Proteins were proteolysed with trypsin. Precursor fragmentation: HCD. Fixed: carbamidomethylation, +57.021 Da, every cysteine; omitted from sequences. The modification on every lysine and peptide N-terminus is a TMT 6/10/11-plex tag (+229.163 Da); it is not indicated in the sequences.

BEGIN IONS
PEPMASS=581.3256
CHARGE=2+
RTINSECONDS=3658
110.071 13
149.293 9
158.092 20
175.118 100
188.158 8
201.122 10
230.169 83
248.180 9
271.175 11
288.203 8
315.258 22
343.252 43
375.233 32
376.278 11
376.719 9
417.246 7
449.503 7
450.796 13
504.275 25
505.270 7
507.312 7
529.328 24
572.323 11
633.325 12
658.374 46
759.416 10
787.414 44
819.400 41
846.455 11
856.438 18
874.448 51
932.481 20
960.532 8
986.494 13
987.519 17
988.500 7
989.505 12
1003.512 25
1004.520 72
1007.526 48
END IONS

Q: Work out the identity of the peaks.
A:
175.118: y1
288.203: y2
375.233: y3
504.275: y4
633.325: y5
819.400: y6
343.252: b1
529.328: b2
658.374: b3
787.414: b4
874.448: b5
987.519: b6
158.092: y1-NH3
271.175: y2-NH3
856.438: b5-H2O
315.258: a1
759.416: a4
846.455: a5
572.323: precursor-H2O++
201.122: internal-SL
230.169: tag ion

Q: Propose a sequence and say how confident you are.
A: LWEESLR
Posterior probability: 99%
Other contenders: n/a

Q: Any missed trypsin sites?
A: None present.

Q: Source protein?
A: Capping protein-inhibiting regulator of actin dynamics (Cracd, Q5PR69, Mus musculus), residues 260 to 266.

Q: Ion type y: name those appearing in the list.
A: y1, y2, y3, y4, y5 and y6.

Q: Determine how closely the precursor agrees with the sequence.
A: Since the calculated m/z is 581.3269, the error works out to -2.3 ppm.